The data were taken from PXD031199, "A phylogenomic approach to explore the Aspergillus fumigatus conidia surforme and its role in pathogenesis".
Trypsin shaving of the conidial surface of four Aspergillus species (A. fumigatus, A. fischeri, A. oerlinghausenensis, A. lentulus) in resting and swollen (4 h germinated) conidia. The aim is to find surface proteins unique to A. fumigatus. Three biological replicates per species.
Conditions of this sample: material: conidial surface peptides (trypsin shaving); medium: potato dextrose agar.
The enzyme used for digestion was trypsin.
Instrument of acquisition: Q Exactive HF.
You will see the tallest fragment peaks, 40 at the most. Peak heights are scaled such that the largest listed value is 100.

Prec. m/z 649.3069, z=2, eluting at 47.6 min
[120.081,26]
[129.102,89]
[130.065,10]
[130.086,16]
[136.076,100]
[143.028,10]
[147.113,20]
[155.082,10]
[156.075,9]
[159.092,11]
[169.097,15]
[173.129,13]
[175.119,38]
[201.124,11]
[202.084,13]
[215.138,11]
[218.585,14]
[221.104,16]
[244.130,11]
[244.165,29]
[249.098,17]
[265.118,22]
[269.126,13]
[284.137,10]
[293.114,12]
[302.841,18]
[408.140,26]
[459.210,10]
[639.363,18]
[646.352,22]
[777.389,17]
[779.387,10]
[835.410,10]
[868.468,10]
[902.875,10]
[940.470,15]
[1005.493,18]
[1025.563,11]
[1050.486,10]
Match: YEDLMITGEAR 98%
Modified residues: none; Chemical formula: C55H88N14O20S; Error: -2.1 ppm; Explained intensity: 34%; Cleavages seen: 5 of 10; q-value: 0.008; Neutral mass: 1296.599 Da
Marked peaks:
[120.081,26] "?"
[129.102,89] "?"
[130.065,10] "?"
[130.086,16] "?"
[136.076,100] "immonium Y"
[143.028,10] "?"
[147.113,20] "?"
[155.082,10] "?"
[156.075,9] "?"
[159.092,11] "?"
[169.097,15] "?"
[173.129,13] "?"
[175.119,38] "y1"
[201.124,11] "?"
[202.084,13] "?"
[215.138,11] "?"
[218.585,14] "?"
[221.104,16] "?"
[244.130,11] "?"
[244.165,29] "?"
[249.098,17] "?"
[265.118,22] "a2"
[269.126,13] "?"
[284.137,10] "?"
[293.114,12] "b2"
[302.841,18] "?"
[408.140,26] "b3"
[459.210,10] "?"
[639.363,18] "?"
[646.352,22] "y6"
[777.389,17] "y7"
[779.387,10] "?"
[835.410,10] "?"
[868.468,10] "?"
[902.875,10] "?"
[940.470,15] "?"
[1005.493,18] "y9"
[1025.563,11] "?"
[1050.486,10] "?"